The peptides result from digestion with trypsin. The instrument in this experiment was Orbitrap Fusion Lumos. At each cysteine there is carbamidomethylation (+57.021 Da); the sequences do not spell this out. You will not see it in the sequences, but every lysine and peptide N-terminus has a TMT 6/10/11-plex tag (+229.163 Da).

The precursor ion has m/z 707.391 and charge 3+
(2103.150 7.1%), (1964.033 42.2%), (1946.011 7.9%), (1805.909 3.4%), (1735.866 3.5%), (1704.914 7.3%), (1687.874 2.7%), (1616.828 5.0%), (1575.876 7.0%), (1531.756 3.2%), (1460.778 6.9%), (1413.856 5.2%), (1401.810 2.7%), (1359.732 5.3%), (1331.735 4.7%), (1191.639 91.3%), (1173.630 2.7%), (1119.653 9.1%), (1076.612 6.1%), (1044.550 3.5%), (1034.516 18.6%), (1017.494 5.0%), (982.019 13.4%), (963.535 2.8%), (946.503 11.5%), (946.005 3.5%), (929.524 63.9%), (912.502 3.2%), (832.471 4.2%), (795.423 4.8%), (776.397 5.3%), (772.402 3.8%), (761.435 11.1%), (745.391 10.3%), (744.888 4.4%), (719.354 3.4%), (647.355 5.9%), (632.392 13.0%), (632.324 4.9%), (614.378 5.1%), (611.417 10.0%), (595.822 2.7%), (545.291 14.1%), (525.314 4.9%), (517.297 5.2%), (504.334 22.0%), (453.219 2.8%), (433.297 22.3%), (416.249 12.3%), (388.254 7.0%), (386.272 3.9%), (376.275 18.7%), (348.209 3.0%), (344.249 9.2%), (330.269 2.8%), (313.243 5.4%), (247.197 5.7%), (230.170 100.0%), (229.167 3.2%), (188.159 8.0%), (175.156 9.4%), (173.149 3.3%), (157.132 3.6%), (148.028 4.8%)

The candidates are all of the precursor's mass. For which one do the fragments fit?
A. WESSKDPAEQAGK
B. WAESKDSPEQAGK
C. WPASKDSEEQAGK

A

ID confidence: 0.99
Labelled peaks: cleaved tag = 230.170, y1 = 376.275, a1 = 388.254, b1 = 416.249, y2 = 433.297, y3 = 504.334, a2 = 517.297, b2 = 545.291, y4-H2O = 614.378, b3 = 632.324, y4 = 632.392, int SSKD = 647.355, b4 = 719.354, b9++ = 744.888, y5 = 761.435, y6 = 832.471, y7-NH3 = 912.502, y7 = 929.524, y8 = 1044.550, b5 = 1076.612, b6-H2O = 1173.630, b6 = 1191.639, a8 = 1331.735, b8 = 1359.732, y9 = 1401.810, y11 = 1575.876, b10 = 1616.828, b11 = 1687.874, y12 = 1704.914